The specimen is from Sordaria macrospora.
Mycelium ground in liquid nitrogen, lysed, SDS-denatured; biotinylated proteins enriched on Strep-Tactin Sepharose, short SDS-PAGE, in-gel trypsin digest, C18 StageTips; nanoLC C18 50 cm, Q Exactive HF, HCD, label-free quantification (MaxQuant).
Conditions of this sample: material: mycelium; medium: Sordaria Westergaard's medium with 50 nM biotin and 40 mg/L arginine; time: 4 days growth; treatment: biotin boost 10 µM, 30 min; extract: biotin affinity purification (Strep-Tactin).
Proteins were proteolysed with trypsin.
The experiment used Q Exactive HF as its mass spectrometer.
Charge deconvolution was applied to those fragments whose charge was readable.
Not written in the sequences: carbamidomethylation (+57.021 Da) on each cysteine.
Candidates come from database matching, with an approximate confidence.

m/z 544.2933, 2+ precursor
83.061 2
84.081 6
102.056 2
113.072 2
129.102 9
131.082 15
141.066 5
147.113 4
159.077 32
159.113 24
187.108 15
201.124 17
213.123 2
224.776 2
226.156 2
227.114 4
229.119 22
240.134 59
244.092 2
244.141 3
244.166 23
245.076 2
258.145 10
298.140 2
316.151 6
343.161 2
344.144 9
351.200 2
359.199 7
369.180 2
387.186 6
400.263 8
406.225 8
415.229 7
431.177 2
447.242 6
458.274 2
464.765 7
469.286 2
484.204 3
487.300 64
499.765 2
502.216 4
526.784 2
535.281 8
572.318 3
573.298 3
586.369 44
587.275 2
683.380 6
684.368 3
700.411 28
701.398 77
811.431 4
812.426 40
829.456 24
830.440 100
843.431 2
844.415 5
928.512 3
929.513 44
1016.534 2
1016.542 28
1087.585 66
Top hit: ASVEN[Deamidated]VSRPK
Est. probability: 0.99
Calculated monoisotopic mass: 1086.5669 Da
Matched intensity: 76%
Cleavages seen: 9 of 9
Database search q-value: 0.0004
Source protein: Pyruvate carboxylase (SMACR_05967, A0A8S8ZUM7)
Protein's organism: Sordaria macrospora
Residues whose order the peaks leave open: none
Peak annotations:
| m/z | ion |
|---|---|
| 147.113 | y1 |
| 244.166 | y2 |
| 400.263 | y3 |
| 487.300 | y4 |
| 586.369 | y5 |
| 701.398 | y6 |
| 351.200 | y6++ |
| 830.440 | y7 |
| 929.513 | y8 |
| 1016.534 | y9 |
| 159.077 | b2 |
| 258.145 | b3 |
| 387.186 | b4 |
| 502.216 | b5 |
| 844.415 | b8 |
| 129.102 | y1-H2O |
| 226.156 | y2-H2O |
| 469.286 | y4-H2O |
| 683.380 | y6-H2O |
| 684.368 | y6-NH3 |
| 812.426 | y7-H2O |
| 499.765 | y9-H2O++ |
| 141.066 | b2-H2O |
| 240.134 | b3-H2O |
| 369.180 | b4-H2O |
| 484.204 | b5-H2O |
| 131.082 | a2 |
| 535.281 | prec-H2O++ |
| 159.113 | SV-CO internal |
| 187.108 | SV internal |
| 201.124 | VE-CO internal |
| 229.119 | VE internal |
| 244.141 | SR internal |
| 245.076 | EN[Deamidated] internal |
| 298.140 | SVE-H2O internal |
| 316.151 | SVE internal |
| 344.144 | VEN[Deamidated] internal |
| 431.177 | SVEN[Deamidated] internal |
| 84.081 | immonium K-NH3 |
| 102.056 | immonium E |